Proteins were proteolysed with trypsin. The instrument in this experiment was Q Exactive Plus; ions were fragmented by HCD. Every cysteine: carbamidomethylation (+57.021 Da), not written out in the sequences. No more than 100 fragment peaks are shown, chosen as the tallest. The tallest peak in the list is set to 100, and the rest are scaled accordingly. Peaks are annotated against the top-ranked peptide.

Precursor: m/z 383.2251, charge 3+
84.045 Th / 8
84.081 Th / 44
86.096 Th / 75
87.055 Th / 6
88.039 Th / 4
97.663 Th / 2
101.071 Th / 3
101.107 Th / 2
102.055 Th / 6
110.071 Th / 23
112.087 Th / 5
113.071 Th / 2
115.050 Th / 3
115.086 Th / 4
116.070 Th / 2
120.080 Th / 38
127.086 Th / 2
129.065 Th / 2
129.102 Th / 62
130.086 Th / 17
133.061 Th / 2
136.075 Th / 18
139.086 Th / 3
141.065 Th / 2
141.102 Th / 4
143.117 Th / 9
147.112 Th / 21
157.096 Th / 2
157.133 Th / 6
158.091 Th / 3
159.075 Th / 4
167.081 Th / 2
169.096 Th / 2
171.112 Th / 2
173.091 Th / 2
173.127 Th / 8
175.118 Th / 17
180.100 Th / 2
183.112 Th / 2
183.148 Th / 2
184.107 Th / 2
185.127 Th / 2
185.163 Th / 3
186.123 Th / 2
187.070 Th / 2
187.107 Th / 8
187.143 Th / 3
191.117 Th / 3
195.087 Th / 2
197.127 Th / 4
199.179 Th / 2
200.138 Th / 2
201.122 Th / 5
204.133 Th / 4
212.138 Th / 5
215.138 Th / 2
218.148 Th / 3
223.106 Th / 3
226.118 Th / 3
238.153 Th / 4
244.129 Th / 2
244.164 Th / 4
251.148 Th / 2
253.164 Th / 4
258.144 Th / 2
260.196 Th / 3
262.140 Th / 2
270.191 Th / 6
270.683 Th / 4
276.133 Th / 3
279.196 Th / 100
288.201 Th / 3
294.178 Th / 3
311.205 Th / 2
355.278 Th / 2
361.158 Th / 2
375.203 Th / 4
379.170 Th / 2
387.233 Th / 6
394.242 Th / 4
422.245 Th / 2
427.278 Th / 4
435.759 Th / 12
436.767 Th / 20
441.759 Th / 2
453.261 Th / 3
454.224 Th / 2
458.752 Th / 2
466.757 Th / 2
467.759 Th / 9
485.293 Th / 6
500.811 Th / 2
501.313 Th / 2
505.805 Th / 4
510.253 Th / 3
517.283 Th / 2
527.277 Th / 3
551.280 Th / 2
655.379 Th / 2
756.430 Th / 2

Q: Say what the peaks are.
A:
m/z 175.118: y1+ +R
m/z 288.201: y2+ +I
m/z 279.196: y4++ +IR
m/z 387.233: y6++ +TD
m/z 436.767: y7++ +V
m/z 500.811: y8++ +K
m/z 276.133: b2+ +M(+15.99)K
m/z 375.203: b3+ +V
m/z 158.091: y1-NH3+
m/z 270.191: y2-H2O+
m/z 427.278: y3-NH3+
m/z 270.683: y4-NH3++
m/z 655.379: y5-NH3+
m/z 756.430: y6-NH3+
m/z 212.138: b2-CH4SO+
m/z 311.205: b3-CH4SO+
m/z 527.277: b5-CH4SO+
m/z 84.081: K-NH3 immonium
m/z 86.096: L/I immonium
m/z 88.039: D immonium
m/z 101.107: K immonium
m/z 112.087: R-NH3 immonium

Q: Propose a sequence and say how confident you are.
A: M(+15.99)KVTDIRIR
Match confidence: 95%

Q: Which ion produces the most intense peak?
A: The peak at m/z 279.196 is y4++: the last 4 residues (IRIR), charge 2+.

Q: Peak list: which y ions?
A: y1, y2, y4, y6, y7 and y8.